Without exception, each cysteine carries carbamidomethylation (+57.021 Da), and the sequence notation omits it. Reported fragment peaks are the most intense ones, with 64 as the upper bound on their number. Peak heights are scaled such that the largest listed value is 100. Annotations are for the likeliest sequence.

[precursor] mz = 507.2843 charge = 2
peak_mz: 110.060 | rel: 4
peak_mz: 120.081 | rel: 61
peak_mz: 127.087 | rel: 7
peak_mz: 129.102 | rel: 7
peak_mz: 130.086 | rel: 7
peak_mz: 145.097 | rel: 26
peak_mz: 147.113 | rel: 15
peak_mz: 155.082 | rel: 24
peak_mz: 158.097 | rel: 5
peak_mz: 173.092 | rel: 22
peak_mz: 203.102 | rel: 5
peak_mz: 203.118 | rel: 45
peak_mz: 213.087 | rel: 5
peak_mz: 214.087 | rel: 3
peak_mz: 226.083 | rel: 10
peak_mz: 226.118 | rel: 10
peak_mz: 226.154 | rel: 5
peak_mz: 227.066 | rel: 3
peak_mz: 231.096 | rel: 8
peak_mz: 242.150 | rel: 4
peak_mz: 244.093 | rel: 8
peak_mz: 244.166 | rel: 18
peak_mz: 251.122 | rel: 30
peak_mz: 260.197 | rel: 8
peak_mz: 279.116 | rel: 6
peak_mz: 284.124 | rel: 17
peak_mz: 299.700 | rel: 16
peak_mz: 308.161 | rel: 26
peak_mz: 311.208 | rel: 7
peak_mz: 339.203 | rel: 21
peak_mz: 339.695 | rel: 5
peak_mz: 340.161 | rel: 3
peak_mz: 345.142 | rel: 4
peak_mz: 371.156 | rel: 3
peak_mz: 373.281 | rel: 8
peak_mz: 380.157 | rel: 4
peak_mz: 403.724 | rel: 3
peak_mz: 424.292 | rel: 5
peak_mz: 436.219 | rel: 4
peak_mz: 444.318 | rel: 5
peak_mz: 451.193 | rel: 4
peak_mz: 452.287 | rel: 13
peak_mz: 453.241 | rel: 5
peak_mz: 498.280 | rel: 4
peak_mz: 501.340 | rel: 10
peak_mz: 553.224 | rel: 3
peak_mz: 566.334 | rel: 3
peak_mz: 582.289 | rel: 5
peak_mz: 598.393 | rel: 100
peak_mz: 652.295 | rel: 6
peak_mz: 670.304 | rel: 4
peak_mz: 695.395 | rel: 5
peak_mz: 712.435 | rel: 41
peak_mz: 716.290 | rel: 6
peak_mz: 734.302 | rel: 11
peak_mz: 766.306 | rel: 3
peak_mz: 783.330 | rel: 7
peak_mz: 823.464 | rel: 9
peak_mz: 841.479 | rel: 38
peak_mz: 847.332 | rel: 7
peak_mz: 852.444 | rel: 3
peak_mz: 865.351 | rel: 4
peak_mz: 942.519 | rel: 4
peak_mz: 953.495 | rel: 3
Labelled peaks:
147.113  y1 +K
260.197  y2 +I
373.281  y3 +L
444.318  y4 +A
501.340  y5 +G
598.393  y6 +P
299.700  y6++
712.435  y7 +N
841.479  y8 +E
942.519  y9 +T
173.092  b2 +AT
129.102  y1-H2O
130.086  y1-NH3
823.464  y8-H2O
155.082  b2-H2O
284.124  b3-H2O
553.224  b6-NH3
145.097  a2
498.280  precursor-H2O++
203.102  internal-TE-CO
213.087  internal-TE-H2O
226.083  internal-EN-H2O
226.118  internal-PGA
231.096  internal-TE
242.150  internal-GAL
244.093  internal-EN
339.203  internal-PGAL
340.161  internal-NPGA
345.142  internal-TEN
452.287  internal-PGALI
Hits:
1) ATENPGALIK (0.99)
Modified residues: none
Elemental formula: C44H76N12O15
Precursor error: -1.2 ppm
Protein: Ribulose-phosphate 3-epimerase (RPE, Q96AT9)
Protein positions: 97-106
Species: Homo sapiens

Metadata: Organism of origin: Homo sapiens. The fragments were produced by HCD.